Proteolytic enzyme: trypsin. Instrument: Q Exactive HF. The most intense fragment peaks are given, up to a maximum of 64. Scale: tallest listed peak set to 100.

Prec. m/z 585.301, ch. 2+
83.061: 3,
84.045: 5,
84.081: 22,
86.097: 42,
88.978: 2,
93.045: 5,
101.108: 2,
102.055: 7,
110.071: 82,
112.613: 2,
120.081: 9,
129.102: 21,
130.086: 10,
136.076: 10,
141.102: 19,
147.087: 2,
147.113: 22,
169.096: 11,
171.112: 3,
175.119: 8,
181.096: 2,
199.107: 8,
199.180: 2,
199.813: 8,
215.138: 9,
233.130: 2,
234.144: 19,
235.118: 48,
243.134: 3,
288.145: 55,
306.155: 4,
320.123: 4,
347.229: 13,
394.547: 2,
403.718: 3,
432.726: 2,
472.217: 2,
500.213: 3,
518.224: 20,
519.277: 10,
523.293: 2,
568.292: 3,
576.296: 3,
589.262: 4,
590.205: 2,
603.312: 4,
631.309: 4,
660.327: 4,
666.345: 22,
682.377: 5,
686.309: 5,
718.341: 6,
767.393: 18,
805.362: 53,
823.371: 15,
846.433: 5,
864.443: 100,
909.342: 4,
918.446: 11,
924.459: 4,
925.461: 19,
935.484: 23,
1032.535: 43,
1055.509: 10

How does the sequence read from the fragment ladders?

Since the precursor at m/z 585.301 has charge 2+, its neutral mass is 1168.587 Da.

y ladder from the C-terminus, baseline water + proton = 19.018:
y1 147.113: +128.095 = K
y2 234.144: +87.031 = S
y3 347.229: +113.085 = L/I
y5 519.277: +172.048 = a gap, perhaps D + G
y6 666.345: +147.068 = F
y7 767.393: +101.048 = T
y8 864.443: +97.050 = P
y9 935.484: +71.041 = A
y10 1032.535: +97.051 = P
Beyond the last y ion, up to the whole peptide (MH+): 137.06 = H

Reading from the N-terminal end, the b series starts at a proton (1.007):
b2 235.118: +234.111 = a gap, perhaps A + Y, or F + S, or H + P
b3 306.155: +71.037 = A
b(n) 823.371: +517.216 = an unresolved gap
MH+ less water exceeds the last b ion by 328.21, corresponding to an unresolved gap

Result: HPAPTF(172.048 Da)LSK, incomplete where a mass is shown. Read L as L or I.

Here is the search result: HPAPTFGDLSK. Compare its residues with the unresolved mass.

172.048: GD, 172.048 by calculation
Calculated mass 1168.588 Da; observed 1168.587 Da.

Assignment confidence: very high
Matched peaks: 864.44 [y8], 110.07 [imm. H], 288.15 [b3-H2O], 805.36 [b8-H2O], 235.12 [b2], 1032.54 [y10], 86.10 [imm. L/I], 935.48 [y9], 666.35 [y6], 84.08 [imm. K-NH3], 147.11 [y1], 129.10 [y1-H2O], 518.22 [internal PTFGD], 141.10 [internal PA-CO], 234.14 [y2], 767.39 [y7], 823.37 [b8], 347.23 [y3], 169.10 [internal PA], 918.45 [b9-H2O], 130.09 [y1-NH3], 519.28 [y5], 120.08 [imm. F], 199.11 [internal PT], 846.43 [y8-H2O], 306.16 [b3], 320.12 [internal FGD], 631.31 [internal PTFGDL], 576.30 [precursor-H2O 2+], 171.11 [internal PT-CO], 181.10 [internal PT-H2O], 432.73 [y8 2+], 101.11 [imm. K]